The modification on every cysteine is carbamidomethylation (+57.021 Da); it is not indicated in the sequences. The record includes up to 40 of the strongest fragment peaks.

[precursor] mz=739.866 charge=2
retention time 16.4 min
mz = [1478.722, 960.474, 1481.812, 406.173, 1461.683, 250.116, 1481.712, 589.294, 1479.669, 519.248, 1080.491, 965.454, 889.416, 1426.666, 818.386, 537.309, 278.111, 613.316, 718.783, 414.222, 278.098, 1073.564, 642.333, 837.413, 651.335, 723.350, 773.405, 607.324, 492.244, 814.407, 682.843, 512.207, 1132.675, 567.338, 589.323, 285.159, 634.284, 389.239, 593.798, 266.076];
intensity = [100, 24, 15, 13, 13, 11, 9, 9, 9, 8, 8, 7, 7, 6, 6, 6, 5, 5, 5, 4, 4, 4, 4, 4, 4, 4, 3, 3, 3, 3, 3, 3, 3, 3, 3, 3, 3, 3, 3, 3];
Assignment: NYQLFVHDLSDK 90%
Modified residues: none; Theoretical neutral mass: 1477.7201 Da; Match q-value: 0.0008; From protein: Transcription factor tau 95 kDa subunit (TFC1, P32367); Position in protein: 267-278; Measured neutral mass: 1477.717 Da
Ions assigned: {"960.474": "y_8", "1073.564": "y_9", "682.843": "y_11²⁺", "278.111": "b_2", "406.173": "b_3", "519.248": "b_4", "250.116": "a_2", "1478.722": "p"}

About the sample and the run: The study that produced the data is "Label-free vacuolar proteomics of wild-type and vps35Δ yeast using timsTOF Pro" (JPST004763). Taxon: Saccharomyces cerevisiae. Vacuoles were isolated from wild-type and vps35 deletion Saccharomyces cerevisiae grown to stationary phase and analysed by label-free proteomics. The aim was to identify retromer cargoes that accumulate in vacuoles when the retromer subunit Vps35 is missing. Sample details: strain: BY4741; material: isolated vacuoles; genotype: vps35 deletion; time: stationary phase. The digestion used trypsin. Note that the instrument was timsTOF Pro.